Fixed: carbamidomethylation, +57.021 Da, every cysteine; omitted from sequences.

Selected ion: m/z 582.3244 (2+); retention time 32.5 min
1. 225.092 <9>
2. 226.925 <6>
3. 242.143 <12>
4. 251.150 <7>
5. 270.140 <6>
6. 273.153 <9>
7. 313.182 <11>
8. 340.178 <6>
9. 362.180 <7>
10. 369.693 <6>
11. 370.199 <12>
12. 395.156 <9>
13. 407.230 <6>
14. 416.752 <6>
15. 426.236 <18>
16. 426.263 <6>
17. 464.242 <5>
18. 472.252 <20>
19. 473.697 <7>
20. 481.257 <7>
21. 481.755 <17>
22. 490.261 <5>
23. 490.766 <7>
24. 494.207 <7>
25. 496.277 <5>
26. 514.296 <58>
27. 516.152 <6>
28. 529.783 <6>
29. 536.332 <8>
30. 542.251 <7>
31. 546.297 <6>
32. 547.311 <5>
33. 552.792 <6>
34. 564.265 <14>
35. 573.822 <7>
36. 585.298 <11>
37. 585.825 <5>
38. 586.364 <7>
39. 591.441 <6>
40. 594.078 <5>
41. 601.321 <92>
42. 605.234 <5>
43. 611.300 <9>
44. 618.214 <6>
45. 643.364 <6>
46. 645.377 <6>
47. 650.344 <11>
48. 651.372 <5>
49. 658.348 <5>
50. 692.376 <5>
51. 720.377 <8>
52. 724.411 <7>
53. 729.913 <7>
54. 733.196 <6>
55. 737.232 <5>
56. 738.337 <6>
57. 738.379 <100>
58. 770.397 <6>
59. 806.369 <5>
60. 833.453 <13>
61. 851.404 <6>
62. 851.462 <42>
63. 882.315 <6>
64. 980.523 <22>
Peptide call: ALQLHSPIER (prob. 0.99)
Calculated mass: 1162.6459 Da | Backbone bonds with an ion: 5 of 9 | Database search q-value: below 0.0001 | Measured neutral mass: 1162.634 Da
Assigned peaks: [(313.182, "b3+"), (340.178, "internal PIE"), (369.693, "y6++"), (426.236, "y7++"), (426.263, "b4+"), (481.257, "y8-H2O++"), (481.755, "y8-NH3++"), (490.261, "y8++"), (496.277, "y4-H2O+"), (514.296, "y4+"), (546.297, "b5-NH3+"), (601.321, "y5+"), (650.344, "b6+"), (738.379, "y6+"), (833.453, "y7-H2O+"), (851.462, "y7+")]

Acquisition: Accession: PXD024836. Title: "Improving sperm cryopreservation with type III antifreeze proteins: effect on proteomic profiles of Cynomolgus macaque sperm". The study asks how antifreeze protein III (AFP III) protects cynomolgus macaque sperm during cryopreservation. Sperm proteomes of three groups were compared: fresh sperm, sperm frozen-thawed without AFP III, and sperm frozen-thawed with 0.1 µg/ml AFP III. Sample details: organism: Macaca fascicularis; material: sperm. Peptides were generated by digestion with trypsin. The data come from timsTOF Pro.